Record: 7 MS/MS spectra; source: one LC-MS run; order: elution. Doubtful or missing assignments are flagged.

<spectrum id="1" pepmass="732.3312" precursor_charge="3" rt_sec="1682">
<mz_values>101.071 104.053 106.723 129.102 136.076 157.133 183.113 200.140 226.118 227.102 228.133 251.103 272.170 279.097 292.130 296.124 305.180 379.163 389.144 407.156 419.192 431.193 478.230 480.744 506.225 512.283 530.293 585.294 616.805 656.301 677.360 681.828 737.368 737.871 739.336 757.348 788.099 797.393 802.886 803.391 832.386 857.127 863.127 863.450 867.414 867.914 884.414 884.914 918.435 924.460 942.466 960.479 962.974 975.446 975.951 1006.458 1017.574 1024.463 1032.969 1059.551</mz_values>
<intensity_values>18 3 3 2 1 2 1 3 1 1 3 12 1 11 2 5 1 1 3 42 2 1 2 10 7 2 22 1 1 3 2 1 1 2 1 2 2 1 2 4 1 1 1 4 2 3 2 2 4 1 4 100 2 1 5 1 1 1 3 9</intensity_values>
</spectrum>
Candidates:
- MNDTEMIECREPALQMQR	60%
Annotation: y12^2+ (737.368), y13^2+ (802.886), y14^2+ (867.414), y16^2+ (975.446), y8-NH3^2+ (478.230), imm Q (101.071), imm M (104.053), y12^2+ M+1 (737.871), y14^2+ M+1 (867.914)

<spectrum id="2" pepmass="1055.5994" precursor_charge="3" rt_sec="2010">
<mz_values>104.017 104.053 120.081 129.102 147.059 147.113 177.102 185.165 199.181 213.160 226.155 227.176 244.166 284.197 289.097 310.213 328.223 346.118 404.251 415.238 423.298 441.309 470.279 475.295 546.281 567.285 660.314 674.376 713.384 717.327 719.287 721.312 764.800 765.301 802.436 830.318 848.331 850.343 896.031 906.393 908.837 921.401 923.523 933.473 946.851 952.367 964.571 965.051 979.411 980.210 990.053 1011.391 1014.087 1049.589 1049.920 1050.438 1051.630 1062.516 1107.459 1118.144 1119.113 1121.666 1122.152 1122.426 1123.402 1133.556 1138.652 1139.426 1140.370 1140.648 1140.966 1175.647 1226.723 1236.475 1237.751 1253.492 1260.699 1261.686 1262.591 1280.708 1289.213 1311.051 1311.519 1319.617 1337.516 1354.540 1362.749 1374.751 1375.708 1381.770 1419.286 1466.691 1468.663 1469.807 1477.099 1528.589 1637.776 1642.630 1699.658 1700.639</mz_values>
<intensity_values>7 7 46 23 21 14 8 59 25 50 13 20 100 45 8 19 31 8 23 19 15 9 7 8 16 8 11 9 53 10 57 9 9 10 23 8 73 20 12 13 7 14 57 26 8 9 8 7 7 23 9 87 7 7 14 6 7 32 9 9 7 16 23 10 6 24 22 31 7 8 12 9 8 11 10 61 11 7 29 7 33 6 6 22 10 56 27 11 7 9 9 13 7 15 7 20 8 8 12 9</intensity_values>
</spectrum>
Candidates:
- IITLFGGLDQKGMPTNKLVSKPLPPDLGSK	99%
Intensity explained: 30%
Annotation: y1 (147.113), y4 (404.251), y7 (713.384), y9 (923.523), y10 (1051.630), y11 (1138.652), y17^2+ (896.031), y19^2+ (990.053), y21^2+ (1118.144), y22^2+ (1175.647), y24^2+ (1260.699), y25^2+ (1289.213), y26^2+ (1362.749), y27^2+ (1419.286), y28^2+ (1469.807), y28^3+ (980.210), b2 (227.176), b3 (328.223), b4 (441.309), b13 (1374.751), y1-H2O (129.102), y25-NH3^2+ (1280.708), b3-H2O (310.213), b4-H2O (423.298), a2 (199.181), parent-H2O^3+ (1049.589), parent-NH3^3+ (1049.920), internal-ITLF (475.295), imm M (104.053), imm F (120.081)

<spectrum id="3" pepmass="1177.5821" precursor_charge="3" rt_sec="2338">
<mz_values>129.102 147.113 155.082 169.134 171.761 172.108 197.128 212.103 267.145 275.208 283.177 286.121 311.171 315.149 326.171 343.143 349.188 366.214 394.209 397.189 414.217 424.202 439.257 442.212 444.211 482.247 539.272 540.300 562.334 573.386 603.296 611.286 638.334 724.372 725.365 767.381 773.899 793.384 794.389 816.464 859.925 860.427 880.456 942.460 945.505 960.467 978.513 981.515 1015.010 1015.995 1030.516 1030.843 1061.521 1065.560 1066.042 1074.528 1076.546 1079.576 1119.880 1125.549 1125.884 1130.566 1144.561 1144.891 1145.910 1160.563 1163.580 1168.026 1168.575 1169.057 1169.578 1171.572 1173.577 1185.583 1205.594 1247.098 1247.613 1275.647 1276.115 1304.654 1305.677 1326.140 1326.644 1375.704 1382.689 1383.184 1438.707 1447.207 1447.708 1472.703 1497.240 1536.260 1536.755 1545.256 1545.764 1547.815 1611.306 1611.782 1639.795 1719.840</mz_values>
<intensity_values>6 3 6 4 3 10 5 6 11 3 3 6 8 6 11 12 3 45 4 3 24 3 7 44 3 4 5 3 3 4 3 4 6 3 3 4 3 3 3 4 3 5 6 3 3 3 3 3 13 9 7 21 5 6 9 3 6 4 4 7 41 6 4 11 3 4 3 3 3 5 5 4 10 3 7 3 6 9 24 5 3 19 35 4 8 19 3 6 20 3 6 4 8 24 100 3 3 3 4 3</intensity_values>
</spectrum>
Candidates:
- VGPGMPVEITGFSETPNVGDELVEMENERAAKK	99%
Intensity explained: 49%
Annotation: y1 (147.113), y2 (275.208), y5 (573.386), y7 (816.464), y8 (945.505), y9 (1076.546), y10 (1205.594), y10^2+ (603.296), y11 (1304.654), y13^2+ (773.899), y15^2+ (859.925), y18^2+ (1015.010), y21^2+ (1173.577), y22^2+ (1247.098), y24^2+ (1326.140), y25^2+ (1382.689), y26^2+ (1447.207), y28^2+ (1545.256), y31^3+ (1125.549), y32^3+ (1144.561), b4 (311.171), b5 (442.212), b6 (539.272), b7 (638.334), b8 (767.381), b9 (880.456), b10 (981.515), b12 (1185.583), y26-NH3^2+ (1438.707), y28-H2O^2+ (1536.260), y28-NH3^2+ (1536.755), b5-H2O (424.202), a2 (129.102), a4 (283.177), a5 (414.217), parent-H2O^3+ (1171.572), internal-GPG (212.103), internal-PGM (286.121), internal-PVE (326.171), internal-GPGM (343.143), internal-PVEI (439.257), internal-PGMPV (482.247), internal-PVEIT (540.300), internal-PGMPVE (611.286), y15^2+ M+1 (860.427), y32^3+ M+1 (1144.891), y24^2+ M+1 (1326.644), y25^2+ M+1 (1383.184), y26^2+ M+1 (1447.708)

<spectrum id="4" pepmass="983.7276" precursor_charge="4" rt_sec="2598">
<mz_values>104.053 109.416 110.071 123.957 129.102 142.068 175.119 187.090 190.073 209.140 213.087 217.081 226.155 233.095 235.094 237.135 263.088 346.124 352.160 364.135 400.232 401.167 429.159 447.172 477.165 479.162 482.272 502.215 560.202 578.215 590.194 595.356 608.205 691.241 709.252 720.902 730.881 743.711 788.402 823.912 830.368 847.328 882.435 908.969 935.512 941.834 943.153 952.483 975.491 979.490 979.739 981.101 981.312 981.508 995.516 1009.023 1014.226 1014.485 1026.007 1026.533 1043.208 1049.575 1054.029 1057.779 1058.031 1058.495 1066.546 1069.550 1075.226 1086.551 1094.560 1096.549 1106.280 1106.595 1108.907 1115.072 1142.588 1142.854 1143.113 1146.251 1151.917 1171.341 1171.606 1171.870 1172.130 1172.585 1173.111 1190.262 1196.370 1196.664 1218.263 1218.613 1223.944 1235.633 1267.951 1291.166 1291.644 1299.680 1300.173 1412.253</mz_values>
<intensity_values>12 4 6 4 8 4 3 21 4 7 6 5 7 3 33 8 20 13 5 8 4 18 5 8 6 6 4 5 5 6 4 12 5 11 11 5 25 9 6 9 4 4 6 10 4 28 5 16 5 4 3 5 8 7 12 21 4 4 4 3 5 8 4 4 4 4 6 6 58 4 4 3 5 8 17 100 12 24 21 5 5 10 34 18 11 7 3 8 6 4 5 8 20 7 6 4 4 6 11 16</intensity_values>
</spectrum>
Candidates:
- MMTDETPSTDPKQQIPDLSGLADFQFGPAWARPGAR	99%
Intensity explained: 62%
Annotation: y1 (175.119), y4 (400.232), y13^2+ (730.881), y14^2+ (788.402), y15^2+ (823.912), y17^2+ (908.969), y18^2+ (952.483), y19^2+ (1009.023), y20^2+ (1066.546), y21^2+ (1115.072), y21^3+ (743.711), y22^2+ (1171.606), y23^2+ (1235.633), y24^2+ (1299.680), y26^2+ (1412.253), y26^3+ (941.834), y30^3+ (1075.226), y31^3+ (1108.907), y32^3+ (1151.917), y33^3+ (1190.262), y34^3+ (1223.944), b2 (263.088), b3 (364.135), b4 (479.162), b5 (608.205), b6 (709.252), b19^2+ (1058.495), y20-NH3^2+ (1058.031), y24-NH3^2+ (1291.166), b3-H2O (346.124), b5-H2O (590.194), b6-H2O (691.241), a2 (235.094), internal-DP (213.087), internal-TD (217.081), internal-PK (226.155), internal-MT (233.095), internal-PSTD (401.167), internal-TDET (447.172), internal-MTDE (477.165), internal-PKQQ (482.272), internal-PKQQI (595.356), imm M (104.053), y24^2+ M+1 (1300.173)

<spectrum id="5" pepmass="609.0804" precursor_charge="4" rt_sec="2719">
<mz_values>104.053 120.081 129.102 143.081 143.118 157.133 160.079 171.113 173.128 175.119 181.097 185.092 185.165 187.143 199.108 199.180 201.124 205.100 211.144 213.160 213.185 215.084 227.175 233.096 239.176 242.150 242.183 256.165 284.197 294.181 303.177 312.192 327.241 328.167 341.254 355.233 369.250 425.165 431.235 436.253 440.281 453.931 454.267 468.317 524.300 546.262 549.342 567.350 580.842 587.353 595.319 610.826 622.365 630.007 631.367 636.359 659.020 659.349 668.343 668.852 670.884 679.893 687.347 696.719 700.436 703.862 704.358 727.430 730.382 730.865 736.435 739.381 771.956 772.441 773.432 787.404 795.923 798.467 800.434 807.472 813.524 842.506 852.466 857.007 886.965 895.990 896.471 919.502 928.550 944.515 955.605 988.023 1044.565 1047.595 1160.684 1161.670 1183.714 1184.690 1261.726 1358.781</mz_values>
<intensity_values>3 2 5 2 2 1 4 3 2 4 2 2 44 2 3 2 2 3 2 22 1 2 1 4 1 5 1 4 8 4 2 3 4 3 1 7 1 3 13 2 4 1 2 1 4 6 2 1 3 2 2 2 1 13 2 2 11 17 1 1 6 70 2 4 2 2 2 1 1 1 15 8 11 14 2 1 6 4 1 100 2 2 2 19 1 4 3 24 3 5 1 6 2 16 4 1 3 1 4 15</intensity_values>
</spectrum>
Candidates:
- MTIISPSLLAADFSRIGEEARR	99%
Intensity explained: 14%
Annotation: y1 (175.119), y10^2+ (610.826), y11^2+ (668.343), y12^2+ (703.862), y13^2+ (739.381), y14^2+ (795.923), y15^2+ (852.466), y17^2+ (944.515), y17^3+ (630.007), y18^2+ (988.023), y18^3+ (659.020), y19^2+ (1044.565), y19^3+ (696.719), b2 (233.096), b7 (730.382), y13-NH3^2+ (730.865), y14-NH3^2+ (787.404), b2-H2O (215.084), b3-H2O (328.167), a2 (205.100), imm M (104.053), imm F (120.081), y12^2+ M+1 (704.358)
Another precursor seems to contribute: IVAALPTIKFLLDQGAR, 3+, precursor 609.37. Ions: b2 (213.160), b3 (284.197), y3 (303.177), b4 (355.233), y4 (431.235), b5 (468.317), y5 (546.262), y6 (659.349), y8 (919.502), y9 (1047.595), y10 (1160.684), y11 (1261.726), y12 (1358.781)

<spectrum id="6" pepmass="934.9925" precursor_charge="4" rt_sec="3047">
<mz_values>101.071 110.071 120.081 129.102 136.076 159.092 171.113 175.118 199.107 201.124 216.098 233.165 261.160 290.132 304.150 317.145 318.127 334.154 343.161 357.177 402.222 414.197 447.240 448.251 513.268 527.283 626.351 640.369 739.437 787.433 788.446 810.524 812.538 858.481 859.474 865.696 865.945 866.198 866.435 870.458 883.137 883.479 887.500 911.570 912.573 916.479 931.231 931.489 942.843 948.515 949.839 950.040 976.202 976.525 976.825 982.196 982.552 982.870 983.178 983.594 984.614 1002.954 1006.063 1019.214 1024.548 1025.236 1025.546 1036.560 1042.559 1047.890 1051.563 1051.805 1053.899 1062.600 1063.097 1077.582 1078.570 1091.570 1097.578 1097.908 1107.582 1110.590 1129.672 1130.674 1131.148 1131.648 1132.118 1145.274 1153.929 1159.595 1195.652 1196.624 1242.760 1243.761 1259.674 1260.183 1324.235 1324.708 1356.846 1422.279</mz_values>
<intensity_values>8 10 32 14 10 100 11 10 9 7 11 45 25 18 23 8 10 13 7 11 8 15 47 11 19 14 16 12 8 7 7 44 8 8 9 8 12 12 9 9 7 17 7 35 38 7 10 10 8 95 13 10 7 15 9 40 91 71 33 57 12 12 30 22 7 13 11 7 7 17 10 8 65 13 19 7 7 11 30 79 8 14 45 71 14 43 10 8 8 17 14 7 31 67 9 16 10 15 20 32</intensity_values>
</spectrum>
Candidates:
- LFWMSQTPVEQEHIINAFSFELGKVTRPYIR	90%
Intensity explained: 40%
Annotation: y1 (175.118), y17^2+ (1006.063), y18^2+ (1062.600), y19^2+ (1131.148), y20^2+ (1195.652), y21^2+ (1259.674), y22^3+ (883.137), y24^2+ (1422.279), y24^3+ (948.515), y25^3+ (982.196), y27^3+ (1053.899), y28^3+ (1097.578), y29^3+ (1159.595), b2 (261.160), b3 (447.240), y6-NH3 (788.446), y7-NH3 (887.500), y15-H2O^2+ (883.479), a2 (233.165), internal-SQT (317.145), internal-VEQ (357.177), internal-SQTP (414.197), imm Q (101.071), imm H (110.071), imm F (120.081), imm Y (136.076), imm W (159.092), y18^2+ M+1 (1063.097), y28^3+ M+1 (1097.908), y21^2+ M+1 (1260.183)
Another precursor seems to contribute: VAVNEILFATPAVAAIIR, 2+, precursor 934.55. Ions: b2 (171.113), b5 (513.268), b6 (626.351), b7 (739.437), y8 (810.524), y9 (911.570), y11 (1129.672), y12 (1242.760)

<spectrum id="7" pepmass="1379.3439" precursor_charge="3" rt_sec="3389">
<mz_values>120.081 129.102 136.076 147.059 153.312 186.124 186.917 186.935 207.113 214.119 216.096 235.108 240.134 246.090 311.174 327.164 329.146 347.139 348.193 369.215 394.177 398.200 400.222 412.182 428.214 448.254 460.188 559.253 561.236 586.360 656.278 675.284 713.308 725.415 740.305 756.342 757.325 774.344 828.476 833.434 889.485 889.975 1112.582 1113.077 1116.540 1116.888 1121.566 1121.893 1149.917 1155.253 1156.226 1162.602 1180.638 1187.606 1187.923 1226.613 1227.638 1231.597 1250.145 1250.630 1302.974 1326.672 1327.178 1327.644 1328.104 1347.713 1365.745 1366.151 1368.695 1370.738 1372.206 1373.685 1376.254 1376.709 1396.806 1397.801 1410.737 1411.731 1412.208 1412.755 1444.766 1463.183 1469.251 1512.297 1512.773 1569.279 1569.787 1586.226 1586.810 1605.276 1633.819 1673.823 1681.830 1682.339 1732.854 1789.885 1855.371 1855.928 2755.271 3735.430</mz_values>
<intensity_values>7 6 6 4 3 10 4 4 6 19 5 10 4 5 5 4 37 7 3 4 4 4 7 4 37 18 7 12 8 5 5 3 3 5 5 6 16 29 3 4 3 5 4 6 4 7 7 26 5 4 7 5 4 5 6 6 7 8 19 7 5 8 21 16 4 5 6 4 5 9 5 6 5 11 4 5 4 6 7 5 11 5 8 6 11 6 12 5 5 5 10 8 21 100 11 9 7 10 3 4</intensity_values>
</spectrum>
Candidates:
- NVDVMNTPGANSNAVAEEVMAMILAYYRHIVQADATTR	90%
Intensity explained: 37%
Annotation: y4 (448.254), y15^2+ (889.485), y19^2+ (1112.582), y21^2+ (1226.613), y23^2+ (1326.672), y25^2+ (1411.731), y28^2+ (1569.279), y31^2+ (1681.830), b2 (214.119), b3 (329.146), b4 (428.214), b5 (559.253), b7 (774.344), y12-H2O (1412.755), b6-NH3 (656.278), b7-H2O (756.342), b7-NH3 (757.325), a2 (186.124), a4 (400.222), parent-NH3^3+ (1373.685), internal-TPGA (327.164), internal-MNT (347.139), internal-LAY (348.193), internal-DVMN (460.188), imm Y (136.076), y19^2+ M+1 (1113.077), y23^2+ M+1 (1327.178), y28^2+ M+1 (1569.787)

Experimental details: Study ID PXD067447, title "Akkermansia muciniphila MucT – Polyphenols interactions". Source organism: Akkermansia muciniphila ATCC BAA-835. Conditions of this sample: strain: MucT (ATCC BAA-835); material: cells; medium: basal medium; treatment: vehicle control; time: 12 h. Cleaved with trypsin. Which instrument and fragmentation? Orbitrap Exploris 480 and HCD.